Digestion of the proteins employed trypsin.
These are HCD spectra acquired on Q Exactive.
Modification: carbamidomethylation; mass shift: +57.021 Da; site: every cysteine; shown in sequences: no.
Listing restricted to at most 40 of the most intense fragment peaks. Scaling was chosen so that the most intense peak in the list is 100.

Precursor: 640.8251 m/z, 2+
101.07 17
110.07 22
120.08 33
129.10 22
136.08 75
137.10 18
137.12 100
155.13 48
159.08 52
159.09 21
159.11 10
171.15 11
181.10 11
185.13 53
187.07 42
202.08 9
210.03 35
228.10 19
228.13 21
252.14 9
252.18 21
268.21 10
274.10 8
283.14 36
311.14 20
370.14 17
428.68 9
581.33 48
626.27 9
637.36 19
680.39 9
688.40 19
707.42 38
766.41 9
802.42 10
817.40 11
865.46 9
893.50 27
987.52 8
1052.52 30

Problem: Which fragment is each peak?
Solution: 137.12 [y_1-H2O], 159.08 [a_2], 155.13 [y_1], 187.07 [b_2], 707.42 [y_6], 893.50 [y_7], 159.09 [imm(W)], 370.14 [b_4-H2O], 268.21 [y_2], 274.10 [b_3]

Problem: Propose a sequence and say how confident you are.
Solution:
  DASNWSTDK[Label:13C(6)15N(2)]LK[Label:13C(6)15N(2)] | 99%

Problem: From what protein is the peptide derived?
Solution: Activator of 90 kDa heat shock protein ATPase homolog 1 (AHSA1, O95433, Homo sapiens), residues 31 to 41.

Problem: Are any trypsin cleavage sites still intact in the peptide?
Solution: No site was missed.

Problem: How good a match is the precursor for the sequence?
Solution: By calculation the m/z is 640.8262, which means an error of -1.8 ppm.

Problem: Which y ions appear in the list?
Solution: y1, y2, y6 and y7.